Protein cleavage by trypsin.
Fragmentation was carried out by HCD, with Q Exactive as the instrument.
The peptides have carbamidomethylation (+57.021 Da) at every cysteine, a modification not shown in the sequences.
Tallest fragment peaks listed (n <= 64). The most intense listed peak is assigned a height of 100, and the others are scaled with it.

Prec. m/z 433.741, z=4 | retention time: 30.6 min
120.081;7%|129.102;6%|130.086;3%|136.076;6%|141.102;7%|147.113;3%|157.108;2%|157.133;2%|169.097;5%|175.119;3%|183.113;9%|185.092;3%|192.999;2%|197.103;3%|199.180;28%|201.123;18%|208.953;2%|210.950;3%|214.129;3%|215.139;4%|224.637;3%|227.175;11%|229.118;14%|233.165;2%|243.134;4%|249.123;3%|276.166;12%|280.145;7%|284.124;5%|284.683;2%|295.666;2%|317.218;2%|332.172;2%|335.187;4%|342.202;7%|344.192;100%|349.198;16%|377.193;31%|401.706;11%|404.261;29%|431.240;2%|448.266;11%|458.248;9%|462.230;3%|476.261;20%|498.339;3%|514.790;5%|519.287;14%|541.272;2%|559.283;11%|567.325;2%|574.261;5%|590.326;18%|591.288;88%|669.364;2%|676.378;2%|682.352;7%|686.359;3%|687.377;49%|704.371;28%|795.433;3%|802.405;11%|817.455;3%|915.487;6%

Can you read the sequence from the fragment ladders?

Converting the precursor at m/z 433.741 (4+) to neutral mass gives 1730.935 Da.

y ions: C-terminus first, starting mass water plus a proton (19.018):
y1 147.113: +128.095 = K
y3 404.261: +257.148 = a gap that may be E + K, or R + T (this step gives no order)
y4 519.287: +115.026 = D
y5 590.326: +71.039 = A
y6 687.377: +97.051 = P
y7 802.405: +115.028 = D
y8 915.487: +113.082 = L/I
Taking the last y ion from MH+ leaves 816.46 = unidentified residues

b series | from N-terminus | start H+ (1.007):
b2 214.129: +213.122 = a gap that may be G + R, or N + V (this step gives no order)
b3 377.193: +163.064 = Y
b4 476.261: +99.068 = V
b5 591.288: +115.027 = D
b6 704.371: +113.083 = L/I
b7 817.455: +113.084 = L/I

From these steps alone: (213.122 Da)YVDLLLDPAD(257.148 Da)K. Mass does not tell L from I, so L stands for either.

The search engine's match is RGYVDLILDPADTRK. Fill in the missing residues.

RG weighs 213.123, for the gap of 213.122.
TR weighs 257.149, for the gap of 257.148.
Calculated mass 1730.932 Da; observed 1730.935 Da.

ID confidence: secure
Fragment assignments:
m/z 344.192: y(6)++
m/z 591.288: b(5)
m/z 687.377: y(6)
m/z 377.193: b(3)
m/z 404.261: y(3)
m/z 199.180: int(LI-CO)
m/z 704.371: b(6)
m/z 476.261: b(4)
m/z 201.123: int(DL-CO)
m/z 590.326: y(5)
m/z 349.198: a(3)
m/z 229.118: int(DL)
m/z 519.287: y(4)
m/z 227.175: int(LI)
m/z 448.266: a(4)
m/z 802.405: y(7)
m/z 401.706: y(7)++
m/z 458.248: y(8)++
m/z 342.202: int(DLI)
m/z 141.102: int(PA-CO)
m/z 136.076: immonium Y
m/z 915.487: y(8)
m/z 129.102: y(1)-H2O
m/z 169.097: int(PA)
m/z 574.261: b(5)-NH3
m/z 284.124: int(DPA)
m/z 514.790: y(9)++
m/z 335.187: y(6)-H2O++
m/z 147.113: y(1)
m/z 214.129: b(2)
m/z 686.359: b(6)-H2O
m/z 197.103: b(2)-NH3
m/z 817.455: b(7)
m/z 130.086: y(1)-NH3
m/z 541.272: int(PADTR)
m/z 676.378: a(6)
m/z 669.364: y(6)-H2O
m/z 295.666: y(5)++